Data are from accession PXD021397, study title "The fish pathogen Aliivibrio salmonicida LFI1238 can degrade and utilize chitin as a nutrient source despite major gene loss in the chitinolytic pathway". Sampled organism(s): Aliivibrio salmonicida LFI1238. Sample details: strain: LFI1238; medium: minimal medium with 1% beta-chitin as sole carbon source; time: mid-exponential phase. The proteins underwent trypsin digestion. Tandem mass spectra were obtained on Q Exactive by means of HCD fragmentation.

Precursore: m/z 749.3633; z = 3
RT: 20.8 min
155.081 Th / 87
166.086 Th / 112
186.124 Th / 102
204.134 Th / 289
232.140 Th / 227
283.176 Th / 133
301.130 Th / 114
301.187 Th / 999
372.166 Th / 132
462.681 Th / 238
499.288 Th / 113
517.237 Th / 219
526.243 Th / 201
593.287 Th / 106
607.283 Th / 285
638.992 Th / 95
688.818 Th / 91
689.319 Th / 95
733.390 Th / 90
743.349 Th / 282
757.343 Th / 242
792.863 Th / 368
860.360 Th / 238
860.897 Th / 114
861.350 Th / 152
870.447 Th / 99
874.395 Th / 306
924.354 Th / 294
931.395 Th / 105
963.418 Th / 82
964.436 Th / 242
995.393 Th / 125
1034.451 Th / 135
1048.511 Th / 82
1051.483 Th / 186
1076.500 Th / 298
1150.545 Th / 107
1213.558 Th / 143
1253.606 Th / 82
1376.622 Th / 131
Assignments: 204.134 (y2 +GK); 301.187 (y3 +P); 499.288 (y5 +PT); 733.390 (y7 +AY); 870.447 (y8 +H); 638.992 (y16 3+); 963.418 (b8); 1076.500 (b9 +L); 1213.558 (b10 +H); 607.283 (b10 2+); 1376.622 (b11 +Y); 688.818 (b11 2+); 757.343 (b12 2+ +H); 792.863 (b13 2+ +A); 874.395 (b14 2+ +Y); 186.124 (y2-H2O); 283.176 (y3-H2O); 964.436 (b16-H2O 2+); 1048.511 (a9); 743.349 (parent-H2O 3+); 155.081 (internal PG); 301.130 (internal HY); 372.166 (internal YHA); 689.319 (b11 2+ 13C)
Rank 1: SEDFREQALHYHAYPTPGK
Estimated confidence: 99%
Calculated mass: 2245.0552 Da; Precursor mass error: +5.7 ppm; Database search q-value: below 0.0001; Protein match: NADP-dependent malic enzyme (maeB, B6EMM5); Residues: 2-20; Organism: Aliivibrio salmonicida; Order taken from the database: S1-D3, F4-A8, P15-T16, G18-K19
Probable second peptide in the scan: QALSHAEAGADVVAPSDMM[Oxidation]DGR, charge 3, m/z 748.67; its peaks: 232.140 (y2); 924.354 (y8); 995.393 (y9); 1051.483 (b11); 1150.545 (b12)